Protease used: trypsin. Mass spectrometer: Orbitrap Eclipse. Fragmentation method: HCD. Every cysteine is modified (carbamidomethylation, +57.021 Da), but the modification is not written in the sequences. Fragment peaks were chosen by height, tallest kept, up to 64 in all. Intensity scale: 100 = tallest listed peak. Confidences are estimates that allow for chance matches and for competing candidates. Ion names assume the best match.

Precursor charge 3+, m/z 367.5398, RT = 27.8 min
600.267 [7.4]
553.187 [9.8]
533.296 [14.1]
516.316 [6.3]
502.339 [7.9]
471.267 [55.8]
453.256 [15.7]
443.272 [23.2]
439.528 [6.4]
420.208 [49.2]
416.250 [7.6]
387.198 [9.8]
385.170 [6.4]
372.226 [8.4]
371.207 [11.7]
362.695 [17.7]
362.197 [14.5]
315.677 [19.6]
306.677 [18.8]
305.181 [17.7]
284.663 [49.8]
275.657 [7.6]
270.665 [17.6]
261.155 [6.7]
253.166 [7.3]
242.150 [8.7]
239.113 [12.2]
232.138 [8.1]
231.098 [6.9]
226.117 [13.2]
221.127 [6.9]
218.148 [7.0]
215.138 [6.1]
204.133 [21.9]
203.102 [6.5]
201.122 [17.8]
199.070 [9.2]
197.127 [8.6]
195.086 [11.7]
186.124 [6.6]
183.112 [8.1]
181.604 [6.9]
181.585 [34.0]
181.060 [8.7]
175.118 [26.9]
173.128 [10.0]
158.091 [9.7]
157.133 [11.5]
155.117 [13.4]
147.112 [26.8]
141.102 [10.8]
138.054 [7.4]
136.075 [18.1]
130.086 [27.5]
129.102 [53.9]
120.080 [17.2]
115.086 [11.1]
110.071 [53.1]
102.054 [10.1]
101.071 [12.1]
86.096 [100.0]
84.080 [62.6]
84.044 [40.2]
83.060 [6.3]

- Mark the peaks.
  147.112 [y1 +K], 204.133 [y2 +G], 305.181 [y3 +T], 420.208 [y4 +N[Deamidated]], 533.296 [y5 +L], 315.677 [y6 2+ +P], 471.267 [b5], 284.663 [b6 2+ +P], 129.102 [y1-H2O], 130.086 [y1-NH3], 186.124 [y2-H2O], 253.166 [b2-NH3], 453.256 [b5-H2O], 275.657 [b6-H2O 2+], 443.272 [a5], 84.080 [K-NH3 immonium], 86.096 [L/I immonium]

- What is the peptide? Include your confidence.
  LRGGSPLN[Deamidated]TGK
ID confidence: 99%

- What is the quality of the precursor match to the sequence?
  The deviation from the calculated m/z of 367.5401 is -0.9 ppm.

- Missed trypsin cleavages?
  The number of missed sites is 1: after R2.

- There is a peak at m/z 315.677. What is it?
  The peak at m/z 315.677 comes from y6 2+, that is, the last 6 residues (PLNTGK), charge 2+.

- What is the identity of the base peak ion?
  The identity of the m/z 86.096 peak is L/I immonium: the immonium ion of leucine or isoleucine.